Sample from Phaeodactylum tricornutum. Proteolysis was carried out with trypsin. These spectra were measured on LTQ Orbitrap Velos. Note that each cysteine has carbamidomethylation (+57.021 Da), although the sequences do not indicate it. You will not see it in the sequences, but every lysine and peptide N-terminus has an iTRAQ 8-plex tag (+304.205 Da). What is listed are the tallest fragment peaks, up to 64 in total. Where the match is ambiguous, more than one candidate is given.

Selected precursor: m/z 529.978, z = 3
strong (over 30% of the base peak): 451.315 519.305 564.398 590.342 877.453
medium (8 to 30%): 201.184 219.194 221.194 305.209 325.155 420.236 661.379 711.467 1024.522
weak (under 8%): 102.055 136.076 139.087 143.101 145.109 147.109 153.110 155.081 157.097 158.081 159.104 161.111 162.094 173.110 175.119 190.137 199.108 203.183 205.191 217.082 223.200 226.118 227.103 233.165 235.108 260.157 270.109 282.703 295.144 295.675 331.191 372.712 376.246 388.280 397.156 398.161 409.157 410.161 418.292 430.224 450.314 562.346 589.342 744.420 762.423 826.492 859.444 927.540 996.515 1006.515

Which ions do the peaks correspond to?
451.315 y1, 564.398 y2, 282.703 y2 2+, 711.467 y3, 826.492 y4, 927.540 y5, 420.236 b1, 519.305 b2, 590.342 b3, 661.379 b4, 762.423 b5, 877.453 b6, 1024.522 b7, 744.420 b5-H2O, 859.444 b6-H2O, 1006.515 b7-H2O, 562.346 a3, 217.082 internal TD, 305.209 intact tag

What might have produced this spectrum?
DVAATDFIK [confident, 99%]

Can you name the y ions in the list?
y1, y2, y3, y4 and y5.

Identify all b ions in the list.
b1, b2, b3, b4, b5, b6 and b7.

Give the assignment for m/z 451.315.
Peak at m/z 451.315, assigned y1: the last residue (K), charge 1+.

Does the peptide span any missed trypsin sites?
Zero missed sites.